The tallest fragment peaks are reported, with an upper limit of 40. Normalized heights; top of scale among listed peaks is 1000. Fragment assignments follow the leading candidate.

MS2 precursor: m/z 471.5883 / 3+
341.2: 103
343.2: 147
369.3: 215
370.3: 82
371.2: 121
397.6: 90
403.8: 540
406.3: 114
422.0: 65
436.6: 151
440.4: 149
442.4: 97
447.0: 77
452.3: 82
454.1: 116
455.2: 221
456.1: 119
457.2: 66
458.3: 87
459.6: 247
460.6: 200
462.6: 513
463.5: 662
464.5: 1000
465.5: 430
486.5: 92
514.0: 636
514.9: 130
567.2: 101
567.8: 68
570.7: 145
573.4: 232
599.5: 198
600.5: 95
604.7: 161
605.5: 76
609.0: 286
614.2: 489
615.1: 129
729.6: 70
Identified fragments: y6 at 729.6, y8++ +PT at 464.5, y9++ +V at 514.0, y10++ +L at 570.7, y11++ +S at 614.2, b4-H2O at 369.3
Ranked matches:
* ADSLVPTNKPTNR (prob. 99%)
Theoretical neutral mass: 1411.7419 Da
Error: +0.8 ppm
Backbone bonds with an ion: 5 of 12
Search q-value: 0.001
Order not shown by the fragments: A1-D2, P6-T7, N8-R13

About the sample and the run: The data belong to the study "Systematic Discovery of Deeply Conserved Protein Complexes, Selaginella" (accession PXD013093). The sample analysed here came from Selaginella moellendorffii. Sample conditions: run type: fraction series; material: green tissue; extract: native protein extract, size exclusion chromatography; fraction: SEC fraction 05. The protease used was trypsin. The experiment used Orbitrap Fusion Lumos as its mass spectrometer. The fragment scans are low resolution (about ±0.5 m/z).